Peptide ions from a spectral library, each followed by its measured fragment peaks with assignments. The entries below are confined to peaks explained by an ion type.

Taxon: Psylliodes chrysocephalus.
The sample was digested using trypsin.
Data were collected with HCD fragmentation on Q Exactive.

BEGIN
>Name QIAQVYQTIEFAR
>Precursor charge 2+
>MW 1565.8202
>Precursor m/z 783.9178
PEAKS
[120.08,107] Imm-F; [136.08,99] Imm-Y; [175.12,153] y1; [200.10,361] internal AQ; [214.15,720] a2; [224.14,145] b2-H2O; [225.12,71] b2-NH3; [228.13,89] internal QV;
[242.15,287] b2; [246.16,102] y2; [295.18,151] b3-H2O; [296.16,201] b3-NH3; [299.17,105] internal AQV; [313.19,354] b3; [393.22,149] y3; [423.24,134] b4-H2O;
[424.22,320] b4-NH3; [441.25,116] b4; [522.26,160] y4; [523.29,189] b5-NH3; [635.35,90] y5; [736.40,282] y6; [774.91,640] precursor-H2O 2+; [864.46,301] y7;
[1027.52,999] y8; [1126.59,461] y9; [1254.64,302] y10; [1325.68,670] y11
END
Posterior probability: 99%

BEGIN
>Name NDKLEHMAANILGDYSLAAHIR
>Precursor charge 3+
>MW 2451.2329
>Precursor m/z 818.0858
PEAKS
[175.12,68] y1; [288.20,56] y2; [358.17,47] b3; [425.26,101] y3; [465.76,54] y8 2+; [470.22,66] b8 2+; [471.26,52] b4; [496.30,150] y4;
[505.74,139] b9 2+; [551.79,51] y10 2+; [554.25,140] b10-NH3 2+; [562.76,798] b10 2+; [567.34,270] y5; [600.30,54] b5; [608.33,72] y11 2+; [610.79,81] b11-NH3 2+;
[619.30,473] b11 2+; [675.85,67] b12 2+; [680.42,168] y6; [737.36,78] b6; [761.87,123] b14 2+; [767.46,305] y7; [812.41,57] precursor-NH3 3+; [868.39,54] b7;
[878.40,65] b16-NH3 2+; [930.52,252] y8; [939.43,53] b8; [1010.47,89] b9; [1045.54,168] y9; [1102.56,999] y10; [1124.52,145] b10; [1215.65,413] y11;
[1237.59,136] b11
END
Posterior probability: 99%